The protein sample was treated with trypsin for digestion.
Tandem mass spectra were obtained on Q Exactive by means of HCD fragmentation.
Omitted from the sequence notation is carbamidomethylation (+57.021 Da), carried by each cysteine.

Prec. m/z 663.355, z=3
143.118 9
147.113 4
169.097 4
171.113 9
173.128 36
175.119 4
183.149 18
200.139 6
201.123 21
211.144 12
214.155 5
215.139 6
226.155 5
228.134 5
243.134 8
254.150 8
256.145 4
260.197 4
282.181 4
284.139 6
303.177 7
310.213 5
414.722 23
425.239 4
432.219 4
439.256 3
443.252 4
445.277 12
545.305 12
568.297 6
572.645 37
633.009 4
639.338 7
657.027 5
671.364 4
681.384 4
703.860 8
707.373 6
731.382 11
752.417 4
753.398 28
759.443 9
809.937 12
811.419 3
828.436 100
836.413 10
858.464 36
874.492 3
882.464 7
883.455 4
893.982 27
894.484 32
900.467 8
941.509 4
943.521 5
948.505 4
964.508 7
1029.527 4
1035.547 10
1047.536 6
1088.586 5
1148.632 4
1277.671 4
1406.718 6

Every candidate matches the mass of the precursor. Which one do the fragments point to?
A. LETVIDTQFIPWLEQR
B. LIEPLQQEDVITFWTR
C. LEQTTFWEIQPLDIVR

A; LETVIDTQFIPWLEQR.

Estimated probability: 99%
What each peak is: y1+ 175.119 | a2+ 215.139 | b2+ 243.134 | y2+ 303.177 | y6++ 414.722 | b4-H2O+ 425.239 | y3+ 432.219 | b4+ 443.252 | y4+ 545.305 | b6+ 671.364 | y5+ 731.382 | y6+ 828.436 | b8-H2O+ 882.464 | b8+ 900.467 | b9-H2O+ 1029.527 | b9+ 1047.536 | y8+ 1088.586